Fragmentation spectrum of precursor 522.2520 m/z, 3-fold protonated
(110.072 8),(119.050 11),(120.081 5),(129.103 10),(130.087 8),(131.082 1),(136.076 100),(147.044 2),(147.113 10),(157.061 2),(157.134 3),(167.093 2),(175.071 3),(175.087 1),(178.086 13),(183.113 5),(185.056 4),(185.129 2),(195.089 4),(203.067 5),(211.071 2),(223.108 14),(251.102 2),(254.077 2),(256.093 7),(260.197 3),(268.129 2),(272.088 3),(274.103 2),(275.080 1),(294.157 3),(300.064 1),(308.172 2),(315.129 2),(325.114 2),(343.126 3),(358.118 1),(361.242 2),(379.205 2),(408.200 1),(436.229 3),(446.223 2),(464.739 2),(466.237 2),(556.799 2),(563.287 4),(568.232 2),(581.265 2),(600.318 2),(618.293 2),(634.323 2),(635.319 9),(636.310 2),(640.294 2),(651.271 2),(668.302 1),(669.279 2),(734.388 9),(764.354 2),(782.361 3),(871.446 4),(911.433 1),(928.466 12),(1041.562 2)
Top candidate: YSN[+0.9840]SALGHVNC[+57.0215]TIK, very strong, 99%
PTMs: deamidation on N3 and carbamidomethylation on C11; Molecular formula: C66H105N19O23S; Calculated mass: 1563.7351 Da; Mass error: -0.6 ppm; Cleavages seen: 11 of 13; From protein: Reticulon-4 (RTN4, Q9NQC3); Protein positions: 1091-1104
Assignments: {"110.07": "imm H", "129.10": "y1-H2O", "130.09": "y1-NH3", "136.08": "imm Y", "147.11": "y1", "157.13": "internal AL-CO", "167.09": "internal GH-CO", "175.07": "internal SN[+0.9840]-CO", "185.06": "internal SN[+0.9840]-H2O", "185.13": "internal AL", "195.09": "internal GH", "203.07": "internal SN[+0.9840]", "223.11": "a2", "251.10": "b2", "256.09": "internal N[+0.9840]SA-H2O", "260.20": "y2", "274.10": "internal N[+0.9840]SA", "275.08": "internal NC[+57.0215]", "294.16": "internal GHV", "308.17": "internal LGH", "361.24": "y3", "408.20": "internal GHVN", "436.23": "y7(2+)", "464.74": "y8(2+)", "556.80": "y10(2+)", "600.32": "y11(2+)", "618.29": "y5-NH3", "635.32": "y5", "734.39": "y6", "871.45": "y7", "911.43": "y8-NH3", "928.47": "y8", "1041.56": "y9"}

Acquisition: The sample was prepared from Homo sapiens. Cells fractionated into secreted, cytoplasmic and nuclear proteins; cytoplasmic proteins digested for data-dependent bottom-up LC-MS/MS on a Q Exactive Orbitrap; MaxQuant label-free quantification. Recorded for this sample: strain: HUVEC (primary human umbilical vein endothelial cells); material: endothelial cells; extract: cytoplasmic protein fraction; treatment: untreated control; method: Q Exactive, data-dependent acquisition, label-free. Proteolysis: trypsin. Frag. method: HCD.